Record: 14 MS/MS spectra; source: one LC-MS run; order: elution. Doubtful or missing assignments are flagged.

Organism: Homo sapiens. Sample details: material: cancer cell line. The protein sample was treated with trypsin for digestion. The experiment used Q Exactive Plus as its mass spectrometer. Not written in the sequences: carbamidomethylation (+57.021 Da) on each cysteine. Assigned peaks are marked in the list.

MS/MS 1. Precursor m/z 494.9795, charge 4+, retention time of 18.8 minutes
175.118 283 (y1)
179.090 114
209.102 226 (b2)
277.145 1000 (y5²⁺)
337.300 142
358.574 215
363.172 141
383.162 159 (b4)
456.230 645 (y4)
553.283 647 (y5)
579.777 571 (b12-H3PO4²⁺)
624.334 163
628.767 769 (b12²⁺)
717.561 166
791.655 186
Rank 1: HASSS[Phospho]PESPKPAPAPGSHR
Confidence in the match: possible
Other possibilities: HASSSPES[Phospho]PKPAPAPGSHR (unlikely); HAS[Phospho]SSPESPKPAPAPGSHR (unlikely); HASS[Phospho]SPESPKPAPAPGSHR (unlikely)
The fragments leave the site open.
From protein: Serine/arginine repetitive matrix protein 2 (SRRM2, Q9UQ35); Position in protein: 433-451

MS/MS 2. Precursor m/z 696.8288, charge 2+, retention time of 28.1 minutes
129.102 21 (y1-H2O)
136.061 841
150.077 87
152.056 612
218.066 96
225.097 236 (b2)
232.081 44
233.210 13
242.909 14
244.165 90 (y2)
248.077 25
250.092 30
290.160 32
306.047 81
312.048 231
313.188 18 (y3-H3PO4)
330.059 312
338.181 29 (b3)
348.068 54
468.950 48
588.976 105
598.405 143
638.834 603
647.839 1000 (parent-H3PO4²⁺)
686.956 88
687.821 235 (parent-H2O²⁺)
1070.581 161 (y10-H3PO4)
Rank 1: HSLTSQSQIS[Phospho]PK
Confidence in the match: possible
Other possibilities: HSLT[Phospho]SQSQISPK (unlikely); HSLTSQS[Phospho]QISPK (unlikely); HSLTS[Phospho]QSQISPK (unlikely)
The fragments leave the site open.
From protein: Caprin-2 (CAPRIN2, Q6IMN6); Position in protein: 557-568

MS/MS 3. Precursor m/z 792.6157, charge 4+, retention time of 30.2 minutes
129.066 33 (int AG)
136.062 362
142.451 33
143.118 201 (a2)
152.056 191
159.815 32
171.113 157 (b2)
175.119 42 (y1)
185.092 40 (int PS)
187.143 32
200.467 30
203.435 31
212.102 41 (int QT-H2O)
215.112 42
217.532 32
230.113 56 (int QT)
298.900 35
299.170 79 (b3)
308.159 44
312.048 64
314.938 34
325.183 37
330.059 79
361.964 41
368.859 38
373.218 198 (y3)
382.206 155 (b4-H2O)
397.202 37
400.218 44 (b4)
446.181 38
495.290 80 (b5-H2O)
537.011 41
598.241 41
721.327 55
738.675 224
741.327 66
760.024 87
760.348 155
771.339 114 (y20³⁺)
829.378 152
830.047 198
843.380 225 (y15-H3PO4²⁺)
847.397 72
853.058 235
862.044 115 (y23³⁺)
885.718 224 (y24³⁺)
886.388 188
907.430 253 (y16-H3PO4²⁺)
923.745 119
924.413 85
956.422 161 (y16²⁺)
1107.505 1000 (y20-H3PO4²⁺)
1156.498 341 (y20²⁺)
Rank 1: AVQTLAGSQPTSDKPSQRPSESTNCS[Phospho]PTR
Confidence in the match: possible
Other possibilities: AVQTLAGSQPTSDKPS[Phospho]QRPSESTNCSPTR (unlikely); AVQTLAGSQPTSDKPSQRPSES[Phospho]TNCSPTR (unlikely); AVQTLAGSQPTSDKPSQRPSEST[Phospho]NCSPTR (unlikely)
The fragments leave the site open.
From protein: Histone-lysine N-methyltransferase ASH1L (ASH1L, Q9NR48); Position in protein: 1656-1684

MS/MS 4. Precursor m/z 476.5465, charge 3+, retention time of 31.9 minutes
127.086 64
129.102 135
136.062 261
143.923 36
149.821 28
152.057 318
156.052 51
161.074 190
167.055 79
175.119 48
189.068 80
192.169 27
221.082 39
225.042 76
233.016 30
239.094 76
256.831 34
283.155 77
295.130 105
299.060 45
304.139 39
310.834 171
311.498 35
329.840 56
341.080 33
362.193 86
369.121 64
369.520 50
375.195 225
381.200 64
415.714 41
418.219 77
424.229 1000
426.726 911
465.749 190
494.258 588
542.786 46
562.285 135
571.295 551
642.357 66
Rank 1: no reliable match

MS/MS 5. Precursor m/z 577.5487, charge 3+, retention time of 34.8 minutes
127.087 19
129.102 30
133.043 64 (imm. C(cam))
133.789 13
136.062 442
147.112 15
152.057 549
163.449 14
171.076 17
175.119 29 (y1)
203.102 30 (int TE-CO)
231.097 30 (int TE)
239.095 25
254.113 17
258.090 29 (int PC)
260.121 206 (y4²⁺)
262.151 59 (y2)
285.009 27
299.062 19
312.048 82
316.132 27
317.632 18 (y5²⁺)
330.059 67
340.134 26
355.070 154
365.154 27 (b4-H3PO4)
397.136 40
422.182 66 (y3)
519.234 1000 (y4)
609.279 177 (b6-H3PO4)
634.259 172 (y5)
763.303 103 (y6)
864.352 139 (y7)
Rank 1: GSHT[Phospho]MLCTEDPCSR
Confidence in the match: possible
Other possibilities: GS[Phospho]HTMLCTEDPCSR (possible)
The fragments leave the site open.
From protein: Desmoglein-3 (DSG3, P32926); Position in protein: 984-997

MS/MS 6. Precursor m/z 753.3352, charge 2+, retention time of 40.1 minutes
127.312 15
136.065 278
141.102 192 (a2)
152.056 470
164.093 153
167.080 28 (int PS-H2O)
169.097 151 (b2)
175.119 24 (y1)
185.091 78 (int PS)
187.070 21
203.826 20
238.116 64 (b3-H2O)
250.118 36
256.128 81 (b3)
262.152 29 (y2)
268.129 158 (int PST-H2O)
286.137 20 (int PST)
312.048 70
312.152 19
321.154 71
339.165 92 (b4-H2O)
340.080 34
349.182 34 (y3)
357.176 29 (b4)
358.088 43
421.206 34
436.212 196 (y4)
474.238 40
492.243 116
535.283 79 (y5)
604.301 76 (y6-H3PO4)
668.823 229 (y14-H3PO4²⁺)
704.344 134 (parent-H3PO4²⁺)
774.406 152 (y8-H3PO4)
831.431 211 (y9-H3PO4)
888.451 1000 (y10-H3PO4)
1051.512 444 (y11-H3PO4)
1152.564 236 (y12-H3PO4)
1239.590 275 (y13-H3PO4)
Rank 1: APSTYGGGLS[Phospho]VSSSR
Confidence in the match: confident
Molecular formula: C59H97N18O26P; Calculated mass: 1504.6559 Da; Explained intensity: 74%; Bond coverage: 8 of 14; From protein: Keratin, type I cytoskeletal 14 (KRT14, P02533); Position in protein: 42-56

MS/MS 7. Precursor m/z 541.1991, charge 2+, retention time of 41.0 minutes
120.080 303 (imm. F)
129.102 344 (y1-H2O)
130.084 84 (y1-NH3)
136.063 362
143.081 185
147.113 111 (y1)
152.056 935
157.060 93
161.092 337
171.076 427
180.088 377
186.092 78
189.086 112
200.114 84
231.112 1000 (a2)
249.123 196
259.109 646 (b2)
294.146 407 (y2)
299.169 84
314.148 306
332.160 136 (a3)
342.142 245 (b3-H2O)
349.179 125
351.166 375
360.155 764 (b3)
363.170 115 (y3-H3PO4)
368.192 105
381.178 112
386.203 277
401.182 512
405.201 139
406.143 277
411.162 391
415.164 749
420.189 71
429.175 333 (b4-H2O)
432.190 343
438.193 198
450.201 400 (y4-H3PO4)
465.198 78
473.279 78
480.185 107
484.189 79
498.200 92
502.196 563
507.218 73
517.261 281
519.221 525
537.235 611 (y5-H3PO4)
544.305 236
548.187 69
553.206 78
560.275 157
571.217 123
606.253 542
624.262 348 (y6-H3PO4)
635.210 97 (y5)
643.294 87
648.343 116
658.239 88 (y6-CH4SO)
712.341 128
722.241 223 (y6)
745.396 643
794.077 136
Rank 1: [Gln->pyro-Glu]-QFTSSSS[Phospho]M[Oxidation]K
Confidence in the match: likely
Other possibilities: [Gln->pyro-Glu]-QFTSSS[Phospho]SM[Oxidation]K (unlikely)
The fragments leave the site open.

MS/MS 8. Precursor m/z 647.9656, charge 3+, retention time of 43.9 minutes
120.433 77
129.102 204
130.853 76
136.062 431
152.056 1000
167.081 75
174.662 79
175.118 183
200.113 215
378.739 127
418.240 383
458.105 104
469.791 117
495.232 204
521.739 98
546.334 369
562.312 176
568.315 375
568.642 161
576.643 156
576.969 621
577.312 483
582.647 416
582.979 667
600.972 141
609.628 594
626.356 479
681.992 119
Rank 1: unassigned

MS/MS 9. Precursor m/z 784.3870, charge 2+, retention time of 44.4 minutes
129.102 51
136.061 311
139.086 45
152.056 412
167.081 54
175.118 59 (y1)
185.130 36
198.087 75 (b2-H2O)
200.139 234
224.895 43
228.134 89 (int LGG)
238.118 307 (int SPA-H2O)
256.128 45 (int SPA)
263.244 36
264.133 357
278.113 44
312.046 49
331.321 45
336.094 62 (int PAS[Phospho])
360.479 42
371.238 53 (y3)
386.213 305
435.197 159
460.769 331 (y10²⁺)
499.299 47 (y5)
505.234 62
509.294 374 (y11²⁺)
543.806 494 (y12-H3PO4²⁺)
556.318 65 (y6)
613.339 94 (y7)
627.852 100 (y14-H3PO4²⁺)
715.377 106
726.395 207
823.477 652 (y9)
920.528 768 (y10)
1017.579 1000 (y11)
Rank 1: QSPAS[Phospho]PPPLGGGAPVR
Confidence in the match: probable
Molecular formula: C65H107N20O23P; Calculated mass: 1566.7556 Da; Explained intensity: 64%; Bond coverage: 8 of 15; From protein: Protein scribble homolog (SCRIB, Q14160); Position in protein: 1444-1459

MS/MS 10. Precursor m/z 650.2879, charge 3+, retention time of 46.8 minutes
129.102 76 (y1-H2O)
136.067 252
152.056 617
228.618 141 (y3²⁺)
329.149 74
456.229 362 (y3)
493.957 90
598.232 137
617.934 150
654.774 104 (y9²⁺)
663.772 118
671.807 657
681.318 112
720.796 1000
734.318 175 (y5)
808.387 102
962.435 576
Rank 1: GKIMPNS[Phospho]FIM[Oxidation]MFKT[Phospho]K
Confidence in the match: unlikely
Other possibilities: GKIM[Oxidation]PNS[Phospho]FIMMFKT[Phospho]K (unlikely); GKIMPNS[Phospho]FIMM[Oxidation]FKT[Phospho]K (unlikely)
The fragments leave the site open.

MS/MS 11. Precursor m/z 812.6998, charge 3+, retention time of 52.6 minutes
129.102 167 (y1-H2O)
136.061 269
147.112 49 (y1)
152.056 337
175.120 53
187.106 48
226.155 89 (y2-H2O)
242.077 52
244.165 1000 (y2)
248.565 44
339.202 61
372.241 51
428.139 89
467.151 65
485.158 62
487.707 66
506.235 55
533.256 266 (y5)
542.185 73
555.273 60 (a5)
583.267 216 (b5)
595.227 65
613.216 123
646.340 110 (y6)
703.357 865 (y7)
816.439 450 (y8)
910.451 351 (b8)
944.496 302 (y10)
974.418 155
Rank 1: [Gln->pyro-Glu]-QKEDVEVVGGS[Phospho]DGEGAIGLSSDPK
Confidence in the match: probable
Molecular formula: C98H159N26O44P; Calculated mass: 2435.0741 Da; Explained intensity: 70%; Bond coverage: 9 of 23; From protein: Anaphase-promoting complex subunit CDC26 (CDC26, Q8NHZ8); Position in protein: 32-55

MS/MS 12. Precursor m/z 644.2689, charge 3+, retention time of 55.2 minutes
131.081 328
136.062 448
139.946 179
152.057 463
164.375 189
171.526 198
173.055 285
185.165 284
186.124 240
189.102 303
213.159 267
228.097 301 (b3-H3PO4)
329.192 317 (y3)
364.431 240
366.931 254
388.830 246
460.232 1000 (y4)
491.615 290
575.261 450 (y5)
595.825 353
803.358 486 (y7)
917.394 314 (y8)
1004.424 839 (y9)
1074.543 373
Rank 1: S[Phospho]ASFFAVHSNPMDMPGR
Confidence in the match: possible
Other possibilities: SAS[Phospho]FFAVHSNPMDMPGR (possible)
The fragments leave the site open.
From protein: Folliculin-interacting protein 1 (FNIP1, Q8TF40); Position in protein: 230-246

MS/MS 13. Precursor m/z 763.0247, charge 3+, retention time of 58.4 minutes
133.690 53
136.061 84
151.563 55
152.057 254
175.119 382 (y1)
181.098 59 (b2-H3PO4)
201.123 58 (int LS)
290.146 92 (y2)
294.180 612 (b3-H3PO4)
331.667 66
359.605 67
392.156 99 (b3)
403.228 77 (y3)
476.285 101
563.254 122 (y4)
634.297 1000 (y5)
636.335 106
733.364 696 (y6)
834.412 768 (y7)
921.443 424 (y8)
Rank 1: T[Phospho]PLLSSLSATSNNSTVACIDR
Confidence in the match: probable
Molecular formula: C90H156N27O38PS; Calculated mass: 2286.0563 Da; Explained intensity: 85%; Bond coverage: 9 of 20; From protein: Epidermal growth factor receptor (EGFR, P00533); Position in protein: 1032-1052

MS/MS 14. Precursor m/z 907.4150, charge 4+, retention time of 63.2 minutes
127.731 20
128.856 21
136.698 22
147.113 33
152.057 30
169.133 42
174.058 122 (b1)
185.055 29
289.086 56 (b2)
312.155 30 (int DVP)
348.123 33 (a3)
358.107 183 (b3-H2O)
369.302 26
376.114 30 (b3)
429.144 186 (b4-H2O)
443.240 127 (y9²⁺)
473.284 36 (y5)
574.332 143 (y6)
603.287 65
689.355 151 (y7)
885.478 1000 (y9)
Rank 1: [Acetyl]-MDSAGQDINLNS[Phospho]PNKGLLSDSM[Oxidation]TDVPVDTGVAAR
Confidence in the match: unlikely
Other possibilities: [Acetyl]-MDS[Phospho]AGQDINLNSPNKGLLSDSM[Oxidation]TDVPVDTGVAAR (unlikely); [Acetyl]-MDSAGQDINLNSPNKGLLS[Phospho]DSM[Oxidation]TDVPVDTGVAAR (unlikely); [Acetyl]-MDSAGQDINLNSPNKGLLSDS[Phospho]M[Oxidation]TDVPVDTGVAAR (unlikely)
The fragments leave the site open.